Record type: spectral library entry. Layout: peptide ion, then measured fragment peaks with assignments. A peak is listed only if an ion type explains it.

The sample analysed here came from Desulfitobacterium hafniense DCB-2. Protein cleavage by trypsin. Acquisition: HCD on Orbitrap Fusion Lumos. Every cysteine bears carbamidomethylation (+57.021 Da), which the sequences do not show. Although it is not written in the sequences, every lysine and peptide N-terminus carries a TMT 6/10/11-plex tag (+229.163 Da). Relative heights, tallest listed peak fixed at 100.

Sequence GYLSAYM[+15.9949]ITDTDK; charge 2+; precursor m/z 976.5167
1296.680|8%(b10-CH4SO) 1080.601|7%(b8-CH4SO) 1004.557|10%(y7-CH4SO) 967.518|20%(prec-H2O++) 944.516|21%(prec-CH4SO++)
884.479|19%(b6) 856.483|17%(a6) 808.431|9%(y5) 721.414|21%(b5) 707.383|14%(y4)
650.376|21%(b4) 592.355|13%(y3) 563.343|22%(b3) 535.348|10%(a3) 491.308|8%(y2)
450.259|32%(b2) 422.264|19%(a2) 376.279|49%(y1) 287.194|11%(b1) 230.172|100%(cleaved tag)
136.077|7%(immonium Y)
ID confidence: 0.99

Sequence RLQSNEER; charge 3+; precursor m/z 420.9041
745.316|20%(y6-NH3) 634.284|24%(y5) 617.256|19%(y5-NH3) 547.253|33%(y4) 499.360|19%(b2)
482.333|27%(b2-NH3) 415.255|44%(b5++ iso1) 414.753|43%(b5++) 304.164|77%(y2) 230.172|49%(cleaved tag)
193.641|27%(b1++) 175.120|100%(y1) 158.094|25%(y1-NH3) 102.056|24%(immonium E)
ID confidence: 0.99

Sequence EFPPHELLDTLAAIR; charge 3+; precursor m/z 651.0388
1251.709|4%(y11) 1114.651|13%(y10) 1096.643|4%(y10-H2O) 985.608|15%(y9) 872.525|18%(y8)
759.440|17%(y7) 644.412|21%(y6) 603.339|12%(b3) 543.365|3%(y5) 540.295|3%(b7++)
506.285|100%(b2) 483.751|24%(b6++) 478.290|6%(a2) 430.280|5%(y4) 419.229|19%(b5++)
401.206|4%(DTLA internal) 359.216|13%(b1) 331.220|3%(a1) 271.178|3%(y2-NH3) 235.121|5%(PH internal)
230.172|12%(cleaved tag) 215.141|6%(TL internal) 175.120|12%(y1) 120.082|12%(immonium F) 110.072|9%(immonium H)
ID confidence: 0.99

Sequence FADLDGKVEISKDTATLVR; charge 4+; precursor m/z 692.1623
831.488|19%(b17+++) 797.136|16%(y18+++) 793.792|32%(b16+++) 791.422|86%(b5) 780.971|13%(y12++)
775.439|11%(y7) 760.109|19%(b15+++) 736.431|9%(b14+++) 735.115|34%(y16+++) 731.435|10%(y11++)
717.414|25%(b9++) 702.747|29%(b13+++) 687.661|13%(prec-H2O++++) 676.394|10%(b4) 666.913|18%(y10++)
659.077|100%(y14+++) 652.891|11%(b8++) 603.357|20%(b7++) 563.309|72%(b3) 448.280|10%(b2)
377.243|20%(b1) 349.247|13%(a1) 230.172|78%(cleaved tag) 175.121|72%(y1) 158.094|9%(y1-NH3)
ID confidence: 0.99

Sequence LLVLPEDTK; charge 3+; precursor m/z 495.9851
818.453|20%(y5) 800.443|4%(y5-H2O) 721.400|33%(y4) 703.389|13%(y4-H2O) 668.497|33%(b4)
640.502|4%(a4) 592.356|44%(y3) 574.346|6%(y3-H2O) 555.412|100%(b3) 527.417|12%(a3)
477.328|38%(y2) 459.317|2%(y2-H2O) 456.343|82%(b2) 428.348|7%(a2) 409.731|9%(y5++)
400.725|4%(y5-H2O++) 376.280|20%(y1) 343.258|30%(b1) 342.133|8%(PED internal) 315.263|8%(a1)
230.172|21%(cleaved tag) 227.105|12%(PE internal) 199.110|20%(PE-CO internal)
ID confidence: 0.99

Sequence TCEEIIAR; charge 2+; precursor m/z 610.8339
975.511|18%(b6) 890.447|17%(y7) 862.426|57%(b5) 834.431|15%(a5) 749.341|100%(b4)
730.416|6%(y6) 721.346|20%(a4) 620.297|28%(b3) 601.830|5%(prec-H2O++) 601.372|14%(y5)
592.302|8%(a3) 532.212|5%(CEEI internal) 491.254|12%(b2) 472.329|19%(y4) 419.127|14%(CEE internal)
359.244|6%(y3) 342.217|5%(y3-NH3) 331.221|8%(b1) 303.226|5%(a1) 290.083|8%(CE internal)
262.088|4%(CE-CO internal) 259.095|4%(EE internal) 246.158|8%(y2) 230.172|21%(cleaved tag) 229.132|12%(y2-NH3)
175.121|50%(y1) 158.094|11%(y1-NH3) 102.056|4%(immonium E)
ID confidence: 0.99